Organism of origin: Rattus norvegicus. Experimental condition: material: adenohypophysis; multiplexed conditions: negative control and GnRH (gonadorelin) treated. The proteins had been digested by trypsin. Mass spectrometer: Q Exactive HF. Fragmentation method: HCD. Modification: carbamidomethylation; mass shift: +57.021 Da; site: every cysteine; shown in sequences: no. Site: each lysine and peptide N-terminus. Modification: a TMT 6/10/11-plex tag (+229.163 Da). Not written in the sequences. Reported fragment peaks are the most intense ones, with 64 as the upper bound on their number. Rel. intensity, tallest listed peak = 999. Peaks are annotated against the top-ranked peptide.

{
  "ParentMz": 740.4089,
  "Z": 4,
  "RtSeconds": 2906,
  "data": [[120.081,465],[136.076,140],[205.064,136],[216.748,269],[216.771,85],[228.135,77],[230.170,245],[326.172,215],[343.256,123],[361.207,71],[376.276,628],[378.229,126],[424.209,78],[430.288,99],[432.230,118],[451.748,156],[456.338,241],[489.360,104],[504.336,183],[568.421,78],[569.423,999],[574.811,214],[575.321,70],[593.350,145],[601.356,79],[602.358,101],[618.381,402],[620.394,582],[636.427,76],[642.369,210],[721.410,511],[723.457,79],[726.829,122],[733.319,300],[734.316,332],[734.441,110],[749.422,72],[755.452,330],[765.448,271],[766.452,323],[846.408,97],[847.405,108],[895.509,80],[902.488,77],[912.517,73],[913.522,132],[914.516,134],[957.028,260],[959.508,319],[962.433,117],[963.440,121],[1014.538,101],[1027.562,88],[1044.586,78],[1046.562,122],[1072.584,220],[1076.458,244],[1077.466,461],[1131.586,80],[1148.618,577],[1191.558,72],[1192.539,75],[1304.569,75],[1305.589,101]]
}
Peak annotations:
mz,ion
376.276,y1
489.360,y2
636.427,y3
723.457,y4
957.028,y12^2
1014.538,y13^2
430.288,b2
593.350,b3
721.410,b4
1046.562,b7
914.516,b6-17
326.172,int. PLD
120.081,immonium F
136.076,immonium Y
230.170,intact tag
Best hit: VTYQPLDPDNYDKDLSFIK
Confidence: 99%
Not ruled out: none close
Chemical formula: C128[13C]12H215N26[15N]3O40 | Theoretical neutral mass: 2957.5995 Da | Mass error: +2.4 ppm | Matched intensity: 26% | Bonds covered: 9 of 18 | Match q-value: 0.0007 | Protein match: 6-phosphofructo-2-kinase/fructose-2,6-bisphosphatase 2 (Pfkfb2, Q9JJH5) | Location: 202-220 | Organism: Rattus norvegicus | Neutral mass: 2957.606 Da | Residues the ladder does not order: V1-T2, P5-L6, P8-L15
Probable co-eluting peptide: DASDDLDDLNFFNQK [z=3] - y2 504.336, y3 618.381, b5 733.319, y4 765.448, b6 846.408, y5 912.517, b8 1076.458